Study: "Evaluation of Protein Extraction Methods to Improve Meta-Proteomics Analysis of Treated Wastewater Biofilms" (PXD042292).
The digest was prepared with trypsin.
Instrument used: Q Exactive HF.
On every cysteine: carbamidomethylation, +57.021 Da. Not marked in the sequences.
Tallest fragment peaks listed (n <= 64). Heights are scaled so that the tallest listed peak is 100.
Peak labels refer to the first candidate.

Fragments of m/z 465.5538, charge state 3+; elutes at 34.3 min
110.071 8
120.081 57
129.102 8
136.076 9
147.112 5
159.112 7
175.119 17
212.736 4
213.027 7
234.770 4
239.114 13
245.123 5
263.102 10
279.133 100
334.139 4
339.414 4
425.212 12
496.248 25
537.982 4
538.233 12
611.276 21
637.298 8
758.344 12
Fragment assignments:
| m/z | ion |
|---|---|
| 175.119 | y1 |
| 425.212 | y3 |
| 496.248 | y4 |
| 611.276 | y5 |
| 758.344 | y6 |
| 239.114 | b2 |
| 538.233 | b5 |
| 637.298 | b6 |
| 245.123 | y2-NH3 |
| 263.102 | int FD |
| 334.139 | int FDA |
| 110.071 | immonium H |
| 120.081 | immonium F |
| 136.076 | immonium Y |
Ranking:
* THNQGVFDAYSR	0.99
Modified residues: none | Elemental formula: C60H87N19O20 | Precursor mass error: +1.5 ppm | Intensity explained: 60% | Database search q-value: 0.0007 | Protein match: Formate acetyltransferase (pflB, Q99WZ7) | Protein positions: 144-155 | Taxon: Staphylococcus aureus